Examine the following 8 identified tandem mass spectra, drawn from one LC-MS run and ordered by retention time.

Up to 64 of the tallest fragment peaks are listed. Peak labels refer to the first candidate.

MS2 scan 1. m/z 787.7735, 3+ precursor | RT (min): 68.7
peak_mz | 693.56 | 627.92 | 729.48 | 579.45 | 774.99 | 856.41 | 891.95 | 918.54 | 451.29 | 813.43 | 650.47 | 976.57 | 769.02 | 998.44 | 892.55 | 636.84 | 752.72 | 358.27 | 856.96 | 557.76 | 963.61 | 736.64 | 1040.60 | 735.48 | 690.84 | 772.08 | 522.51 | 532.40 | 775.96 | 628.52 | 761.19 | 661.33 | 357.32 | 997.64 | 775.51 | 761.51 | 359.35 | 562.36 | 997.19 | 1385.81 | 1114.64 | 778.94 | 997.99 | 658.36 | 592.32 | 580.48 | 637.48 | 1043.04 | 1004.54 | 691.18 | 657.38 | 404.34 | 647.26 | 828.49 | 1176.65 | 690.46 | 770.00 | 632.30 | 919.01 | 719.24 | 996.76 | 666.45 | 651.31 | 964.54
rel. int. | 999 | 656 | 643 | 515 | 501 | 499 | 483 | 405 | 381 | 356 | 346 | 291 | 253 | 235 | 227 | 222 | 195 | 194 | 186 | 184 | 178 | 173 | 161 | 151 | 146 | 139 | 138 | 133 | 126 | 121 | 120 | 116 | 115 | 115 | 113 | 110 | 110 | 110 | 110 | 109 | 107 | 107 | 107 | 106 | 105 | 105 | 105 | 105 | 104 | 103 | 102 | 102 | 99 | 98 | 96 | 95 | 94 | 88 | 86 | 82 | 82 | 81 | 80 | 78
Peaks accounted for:
451.29 y1
579.45 y2
650.47 y3
813.43 y4
976.57 y5
404.34 b1
532.40 b2
1114.64 b8
557.76 b8++
636.84 b10++
1385.81 b11
693.56 b11++
774.99 b12++
856.41 b13++
891.95 b14++
562.36 y2-NH3
592.32 b9-H2O++
627.92 b10-H2O++
580.48 y2 isotope
651.31 y3 isotope
Best candidate: [+304.2071]-VQPSQQAASAIYYAQK[+304.2071]
Estimated confidence: 99%
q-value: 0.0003
Species: Streptomyces formicae
Order not fixed by the main ion series: P3-A8, S9-A10

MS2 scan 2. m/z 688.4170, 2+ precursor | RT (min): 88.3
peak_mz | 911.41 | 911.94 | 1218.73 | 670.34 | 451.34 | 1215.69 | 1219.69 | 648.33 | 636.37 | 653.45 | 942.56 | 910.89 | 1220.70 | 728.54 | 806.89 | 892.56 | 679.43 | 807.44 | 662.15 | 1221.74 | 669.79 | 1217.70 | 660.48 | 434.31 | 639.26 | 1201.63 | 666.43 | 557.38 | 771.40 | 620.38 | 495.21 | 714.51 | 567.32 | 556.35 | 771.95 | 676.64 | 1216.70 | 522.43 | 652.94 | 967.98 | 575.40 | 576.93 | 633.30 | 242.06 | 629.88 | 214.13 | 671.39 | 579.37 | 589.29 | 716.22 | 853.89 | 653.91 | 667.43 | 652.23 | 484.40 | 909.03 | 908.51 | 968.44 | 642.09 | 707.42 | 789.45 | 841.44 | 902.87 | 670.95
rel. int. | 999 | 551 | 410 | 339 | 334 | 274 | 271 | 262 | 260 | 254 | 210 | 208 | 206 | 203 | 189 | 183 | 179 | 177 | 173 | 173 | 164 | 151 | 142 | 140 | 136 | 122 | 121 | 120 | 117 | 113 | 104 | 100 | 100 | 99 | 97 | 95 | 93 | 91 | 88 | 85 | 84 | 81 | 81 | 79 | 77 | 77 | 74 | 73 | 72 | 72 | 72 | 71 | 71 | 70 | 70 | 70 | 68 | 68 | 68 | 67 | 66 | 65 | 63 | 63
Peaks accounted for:
484.40 y4
728.54 y6
841.44 y7
942.56 y8
434.31 b1
648.33 b3
892.56 b5
1201.63 b8
620.38 a3
679.43 precursor-H2O++
Best candidate: [+304.2071]-ETLPFPLVR
Estimated confidence: 90%
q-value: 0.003
Species: Streptomyces formicae
Order not fixed by the main ion series: P4-F5, P6-V8

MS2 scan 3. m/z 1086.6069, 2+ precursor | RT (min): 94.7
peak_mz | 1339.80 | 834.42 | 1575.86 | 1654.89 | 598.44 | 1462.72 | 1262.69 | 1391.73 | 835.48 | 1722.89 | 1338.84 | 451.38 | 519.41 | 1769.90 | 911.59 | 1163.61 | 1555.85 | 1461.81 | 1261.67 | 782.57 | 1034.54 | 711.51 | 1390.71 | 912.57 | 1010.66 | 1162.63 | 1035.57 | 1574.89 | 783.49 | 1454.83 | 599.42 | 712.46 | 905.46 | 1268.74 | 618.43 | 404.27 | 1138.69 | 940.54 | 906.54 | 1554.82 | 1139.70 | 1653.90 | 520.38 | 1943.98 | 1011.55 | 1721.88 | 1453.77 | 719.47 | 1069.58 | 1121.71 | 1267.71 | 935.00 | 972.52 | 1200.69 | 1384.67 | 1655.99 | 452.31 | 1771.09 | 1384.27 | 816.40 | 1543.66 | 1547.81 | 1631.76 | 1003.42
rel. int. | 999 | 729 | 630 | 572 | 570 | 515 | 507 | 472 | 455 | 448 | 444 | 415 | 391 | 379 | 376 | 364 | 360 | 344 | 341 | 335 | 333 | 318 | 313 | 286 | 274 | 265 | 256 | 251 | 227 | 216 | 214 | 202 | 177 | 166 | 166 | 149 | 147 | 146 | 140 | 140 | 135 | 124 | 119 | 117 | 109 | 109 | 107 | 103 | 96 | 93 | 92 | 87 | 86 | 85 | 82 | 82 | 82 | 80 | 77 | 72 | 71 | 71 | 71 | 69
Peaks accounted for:
451.38 y1
598.44 y2
711.51 y3
782.57 y4
911.59 y5
1010.66 y6
1138.69 y7
1267.71 y8
1338.84 y9
1453.77 y10
1554.82 y11
1653.90 y12
404.27 b1
519.41 b2
618.43 b3
719.47 b4
834.42 b5
905.46 b6
1034.54 b7
1162.63 b8
1261.67 b9
1390.71 b10
1461.81 b11
1574.89 b12
1721.88 b13
1121.71 y7-NH3
816.40 b5-H2O
452.31 y1 isotope
520.38 b2 isotope
599.42 y2 isotope
835.48 b5 isotope
1011.55 y6 isotope
1035.57 b7 isotope
Best candidate: [+304.2071]-VDVTDAEQVEALFK[+304.2071]
Estimated confidence: 99%
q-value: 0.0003
Species: Streptomyces formicae
Order not fixed by the main ion series: none

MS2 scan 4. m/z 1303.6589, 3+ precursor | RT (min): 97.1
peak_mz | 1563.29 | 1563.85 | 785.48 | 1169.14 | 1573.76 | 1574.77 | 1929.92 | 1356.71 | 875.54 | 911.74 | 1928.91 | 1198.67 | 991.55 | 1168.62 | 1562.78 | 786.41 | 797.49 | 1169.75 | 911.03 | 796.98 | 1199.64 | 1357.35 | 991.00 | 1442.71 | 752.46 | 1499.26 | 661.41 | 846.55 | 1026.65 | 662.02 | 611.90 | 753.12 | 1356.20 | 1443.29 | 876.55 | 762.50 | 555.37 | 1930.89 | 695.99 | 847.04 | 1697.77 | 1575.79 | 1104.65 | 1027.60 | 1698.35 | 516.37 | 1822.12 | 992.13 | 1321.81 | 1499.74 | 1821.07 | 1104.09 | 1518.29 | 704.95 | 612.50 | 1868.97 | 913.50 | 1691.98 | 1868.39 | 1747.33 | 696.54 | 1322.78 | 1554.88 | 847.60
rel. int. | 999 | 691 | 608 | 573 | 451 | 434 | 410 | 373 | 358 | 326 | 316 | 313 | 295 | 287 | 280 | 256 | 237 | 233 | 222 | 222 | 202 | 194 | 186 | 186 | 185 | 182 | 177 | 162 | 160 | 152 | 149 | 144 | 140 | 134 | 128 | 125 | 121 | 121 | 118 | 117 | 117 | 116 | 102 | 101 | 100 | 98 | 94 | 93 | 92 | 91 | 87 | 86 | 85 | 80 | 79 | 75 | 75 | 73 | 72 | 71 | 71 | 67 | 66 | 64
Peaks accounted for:
516.37 y4
785.48 y7
913.50 y8
1026.65 y9
1198.67 y11
1573.76 y14
1928.91 y17
762.50 b5
875.54 b6
555.37 b8++
611.90 b9++
1321.81 b10
661.41 b10++
704.95 b11++
796.98 b13++
1691.98 b14
846.55 b14++
1821.07 b15
911.03 b15++
991.00 b16++
1104.09 b18++
1168.62 b19++
1356.20 b22++
1562.78 b26++
1697.77 b29++
1747.33 b30++
1868.39 b32++
786.41 y7 isotope
876.55 b6 isotope
1027.60 y9 isotope
1199.64 y11 isotope
1322.78 b10 isotope
1574.77 y14 isotope
1822.12 b15 isotope
1929.92 y17 isotope
Best candidate: [+304.2071]-ELGSALPHLVSLAVEC[+57.0215]PEEPYDGDLQPGDVELR
Estimated confidence: 99%
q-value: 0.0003
Species: Streptomyces formicae
Order not fixed by the main ion series: E1-A5, P7-H8, L12-A13, P17-E18, P20-D22, G23-D24, P27-D29, E31-L32

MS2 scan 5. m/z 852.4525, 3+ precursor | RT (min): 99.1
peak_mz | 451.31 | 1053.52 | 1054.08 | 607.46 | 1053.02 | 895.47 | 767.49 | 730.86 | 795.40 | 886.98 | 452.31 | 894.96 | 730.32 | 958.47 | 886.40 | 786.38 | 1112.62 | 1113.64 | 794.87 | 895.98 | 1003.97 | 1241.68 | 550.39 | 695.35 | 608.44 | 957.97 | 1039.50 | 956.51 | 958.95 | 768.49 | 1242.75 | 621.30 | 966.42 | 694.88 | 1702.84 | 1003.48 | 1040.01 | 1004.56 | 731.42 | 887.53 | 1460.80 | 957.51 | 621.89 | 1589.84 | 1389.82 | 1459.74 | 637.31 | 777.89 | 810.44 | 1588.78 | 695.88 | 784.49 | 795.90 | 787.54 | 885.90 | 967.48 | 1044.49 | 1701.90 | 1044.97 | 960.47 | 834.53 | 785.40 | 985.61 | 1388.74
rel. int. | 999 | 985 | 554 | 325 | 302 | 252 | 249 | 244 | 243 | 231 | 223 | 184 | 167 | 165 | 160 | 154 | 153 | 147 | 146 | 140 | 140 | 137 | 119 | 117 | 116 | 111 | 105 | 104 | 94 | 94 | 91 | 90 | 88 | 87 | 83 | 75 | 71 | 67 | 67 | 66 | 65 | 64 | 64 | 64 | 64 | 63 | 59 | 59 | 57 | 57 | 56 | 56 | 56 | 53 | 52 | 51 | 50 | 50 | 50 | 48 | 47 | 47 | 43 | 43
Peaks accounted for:
451.31 y1
550.39 y2
607.46 y3
767.49 y4
786.38 b4
956.51 b6
1112.62 b8
1241.68 b9
621.30 b9++
1388.74 b10
695.35 b10++
1459.74 b11
730.86 b11++
1588.78 b12
794.87 b12++
1701.90 b13
894.96 b14++
1003.97 b16++
1053.52 b17++
985.61 a7
958.47 y15-NH3++ or y15-H2O++
608.44 y3 isotope
768.49 y4 isotope
787.54 b4 isotope
957.51 b6 isotope
1242.75 b9 isotope
1460.80 b11 isotope
1589.84 b12 isotope
Best candidate: [+304.2071]-FNGYGLGVEFAELSC[+57.0215]GVK[+304.2071]
Estimated confidence: 99%
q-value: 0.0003
Species: Streptomyces formicae
Order not fixed by the main ion series: F1-Y4, G5-L6, G7-V8

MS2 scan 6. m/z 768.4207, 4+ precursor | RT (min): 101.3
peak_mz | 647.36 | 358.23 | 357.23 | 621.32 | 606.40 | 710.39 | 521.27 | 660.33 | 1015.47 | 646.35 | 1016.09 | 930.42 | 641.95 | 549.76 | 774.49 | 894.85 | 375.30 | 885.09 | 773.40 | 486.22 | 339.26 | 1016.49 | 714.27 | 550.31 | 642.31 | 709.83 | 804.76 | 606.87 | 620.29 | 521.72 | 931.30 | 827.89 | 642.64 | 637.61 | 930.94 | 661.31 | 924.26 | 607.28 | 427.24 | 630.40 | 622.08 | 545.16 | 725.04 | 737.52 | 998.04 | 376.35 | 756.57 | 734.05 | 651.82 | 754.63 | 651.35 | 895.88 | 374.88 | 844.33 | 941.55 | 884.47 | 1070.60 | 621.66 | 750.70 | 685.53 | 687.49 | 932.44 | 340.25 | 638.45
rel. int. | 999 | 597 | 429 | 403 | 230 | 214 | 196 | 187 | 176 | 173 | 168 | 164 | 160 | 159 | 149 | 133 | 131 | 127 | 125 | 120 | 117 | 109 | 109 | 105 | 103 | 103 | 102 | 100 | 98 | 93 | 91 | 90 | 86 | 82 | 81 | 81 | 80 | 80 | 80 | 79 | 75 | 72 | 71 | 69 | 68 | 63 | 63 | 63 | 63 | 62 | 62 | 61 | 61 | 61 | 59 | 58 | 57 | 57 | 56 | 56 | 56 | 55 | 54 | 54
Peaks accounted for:
545.16 y4
660.33 y5
844.33 y7
894.85 y16++
930.42 y17++
1015.47 y19++
630.40 b3
687.49 b4
774.49 b5
827.89 b14++
884.47 b15++
773.40 y6 or y14++
661.31 y5 isotope
Best candidate: [+304.2071]-VILGSPVAGIAENEIIDGSSAIDEIQR
Estimated confidence: 90%
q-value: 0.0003
Species: Streptomyces formicae
Order not fixed by the main ion series: V1-L3, P6-A8, G9-I10, E12-E14, I16-S20, A21-I22, E24-R27

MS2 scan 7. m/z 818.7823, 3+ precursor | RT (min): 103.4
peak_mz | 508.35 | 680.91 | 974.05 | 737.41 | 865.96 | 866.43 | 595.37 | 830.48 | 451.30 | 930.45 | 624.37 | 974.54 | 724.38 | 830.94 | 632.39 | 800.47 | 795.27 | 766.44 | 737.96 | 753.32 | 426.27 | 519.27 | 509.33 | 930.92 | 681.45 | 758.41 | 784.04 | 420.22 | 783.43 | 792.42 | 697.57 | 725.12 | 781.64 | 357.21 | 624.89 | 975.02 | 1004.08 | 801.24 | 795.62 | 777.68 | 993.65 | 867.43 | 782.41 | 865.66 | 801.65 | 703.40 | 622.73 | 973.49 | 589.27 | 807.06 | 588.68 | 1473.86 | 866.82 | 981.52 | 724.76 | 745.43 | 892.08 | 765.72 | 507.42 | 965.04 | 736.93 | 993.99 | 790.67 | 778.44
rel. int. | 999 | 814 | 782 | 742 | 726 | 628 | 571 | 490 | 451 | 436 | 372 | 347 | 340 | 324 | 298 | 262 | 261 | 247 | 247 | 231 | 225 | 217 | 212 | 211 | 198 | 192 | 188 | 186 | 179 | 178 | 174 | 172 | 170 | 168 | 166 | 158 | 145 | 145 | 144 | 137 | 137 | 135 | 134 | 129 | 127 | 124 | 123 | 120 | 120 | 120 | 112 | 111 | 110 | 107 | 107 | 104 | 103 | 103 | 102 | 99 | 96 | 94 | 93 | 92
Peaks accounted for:
451.30 y1
508.35 y2
595.37 y3
724.38 y4
866.43 y6
981.52 y7
697.57 y11++
589.27 b9++
624.37 b10++
680.91 b11++
1473.86 b12
737.41 b12++
830.48 b14++
865.96 b15++
930.45 b16++
974.05 b17++
965.04 b17-H2O++
993.65 b18-H2O++
509.33 y2 isotope
Best candidate: [+304.2071]-TSGDSPIVDALIDAAESGK[+304.2071]
Estimated confidence: 90%
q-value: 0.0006
Species: Streptomyces formicae
Order not fixed by the main ion series: T1-V8

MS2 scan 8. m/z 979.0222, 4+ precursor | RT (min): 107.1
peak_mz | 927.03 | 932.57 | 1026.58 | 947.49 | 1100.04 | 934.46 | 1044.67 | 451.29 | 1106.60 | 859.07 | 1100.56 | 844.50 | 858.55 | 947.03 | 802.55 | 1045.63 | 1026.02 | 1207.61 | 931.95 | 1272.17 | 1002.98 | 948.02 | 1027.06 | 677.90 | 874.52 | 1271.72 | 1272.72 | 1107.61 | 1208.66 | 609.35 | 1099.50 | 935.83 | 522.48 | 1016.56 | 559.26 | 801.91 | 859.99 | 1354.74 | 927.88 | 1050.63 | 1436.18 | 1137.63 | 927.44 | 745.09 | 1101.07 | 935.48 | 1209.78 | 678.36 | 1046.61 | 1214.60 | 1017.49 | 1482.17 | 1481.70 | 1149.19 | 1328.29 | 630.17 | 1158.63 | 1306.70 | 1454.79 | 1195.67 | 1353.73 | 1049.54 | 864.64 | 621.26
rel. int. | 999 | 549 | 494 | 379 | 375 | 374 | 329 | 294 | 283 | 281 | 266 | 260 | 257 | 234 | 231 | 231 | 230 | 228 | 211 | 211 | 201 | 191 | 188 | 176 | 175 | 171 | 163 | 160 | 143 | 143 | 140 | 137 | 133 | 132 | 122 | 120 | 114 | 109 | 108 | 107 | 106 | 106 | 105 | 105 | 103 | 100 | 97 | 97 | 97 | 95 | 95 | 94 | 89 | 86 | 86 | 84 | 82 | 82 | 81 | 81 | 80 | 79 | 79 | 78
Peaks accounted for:
451.29 y1
522.48 y2
609.35 y3
934.46 y6
1049.54 y7
1106.60 y8
1207.61 y9
1306.70 y10
947.49 y16++
1026.02 y18++
1100.04 y19++
874.52 b6
1044.67 b8
1158.63 b9
1353.73 b24++
1354.74 b11-H2O
1050.63 b18-H2O++
1016.56 a8
935.48 y6 isotope
1045.63 b8 isotope
1107.61 y8 isotope
1208.66 y9 isotope
Best candidate: [+304.2071]-IAANEAGINTLDDLFTGPTAVAFVTGDPVESAK[+304.2071]
Estimated confidence: 90%
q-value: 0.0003
Species: Streptomyces formicae
Order not fixed by the main ion series: I1-A6, G7-I8, T10-L14, T16-G17, P18-F23, P28-E30

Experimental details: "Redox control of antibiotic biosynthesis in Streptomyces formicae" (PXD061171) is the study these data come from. The origin of the sample is Streptomyces formicae. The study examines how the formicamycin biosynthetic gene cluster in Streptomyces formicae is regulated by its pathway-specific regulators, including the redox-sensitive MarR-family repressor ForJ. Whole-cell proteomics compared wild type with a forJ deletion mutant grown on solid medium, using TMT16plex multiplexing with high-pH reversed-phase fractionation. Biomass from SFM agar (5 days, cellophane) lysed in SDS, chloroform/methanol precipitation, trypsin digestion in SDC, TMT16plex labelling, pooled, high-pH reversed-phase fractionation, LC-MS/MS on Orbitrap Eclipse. Recorded for this sample: material: whole-cell biomass; medium: SFM agar; time: 5 days growth. Proteolysis was carried out with trypsin. Recorded with CID fragmentation (instrument: Orbitrap Eclipse). Fragment m/z values are accurate only to about 0.5.